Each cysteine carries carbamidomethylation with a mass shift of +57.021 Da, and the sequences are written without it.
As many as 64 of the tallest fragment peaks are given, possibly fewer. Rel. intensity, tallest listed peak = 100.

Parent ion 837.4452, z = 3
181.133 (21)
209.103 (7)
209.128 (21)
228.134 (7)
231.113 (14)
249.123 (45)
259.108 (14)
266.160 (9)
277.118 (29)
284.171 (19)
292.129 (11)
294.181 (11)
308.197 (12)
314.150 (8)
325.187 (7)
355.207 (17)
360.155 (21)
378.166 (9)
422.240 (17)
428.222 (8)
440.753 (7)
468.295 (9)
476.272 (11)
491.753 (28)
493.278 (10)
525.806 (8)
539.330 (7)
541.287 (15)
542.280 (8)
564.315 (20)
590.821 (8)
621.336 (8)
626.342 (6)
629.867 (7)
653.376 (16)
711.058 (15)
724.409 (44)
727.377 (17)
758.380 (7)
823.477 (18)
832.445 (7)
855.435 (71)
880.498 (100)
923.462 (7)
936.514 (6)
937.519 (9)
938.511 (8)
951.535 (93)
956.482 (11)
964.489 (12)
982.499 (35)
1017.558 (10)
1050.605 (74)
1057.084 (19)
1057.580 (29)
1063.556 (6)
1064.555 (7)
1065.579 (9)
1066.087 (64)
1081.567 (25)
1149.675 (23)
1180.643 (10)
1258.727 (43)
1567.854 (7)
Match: EFTPPVQAAYQ[Deamidated]KVVAGVANALAHK
Confidence: tentative
Competing matches: EFTPPVQAAYQKVVAGVANALAHK at M+1 - speculative; EFTPPVQ[Deamidated]AAYQKVVAGVANALAHK - speculative
Protein match: Hemoglobin subunit beta (HBB, P68871); Position in protein: 122-145; Measured neutral mass: 2509.314 Da
Peak labels under the best match:
- 880.498: y9
- 951.535: y10
- 1050.605: y11
- 249.123: a2
- 724.409: y7
- 277.118: b2
- 1149.675: y12
- 360.155: b3-H2O
- 564.315: int. PPVQAA
- 284.171: y2
- 823.477: y8
- 355.207: y3
- 422.240: int. PPVQ
- 653.376: y6
- 259.108: b2-H2O
- 294.181: int. PPV
- 476.272: y10++
- 493.278: int. PPVQA
- 468.295: y4
- 378.166: b3
- 266.160: y2-H2O
- 525.806: y11++
- 923.462: b9-H2O
- 228.134: int. VQ
- 440.753: y9++
- 209.103: int. AH
- 539.330: y5
- 325.187: int. PVQ

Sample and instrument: Derived from Homo sapiens. The sample: material: lung tissue; clinical group: adjacent non-malignant lung tissue; method: nanoLC-MS/MS, Q Exactive Plus, data-dependent, label-free. Cleaved with trypsin. Precursor fragmentation: HCD.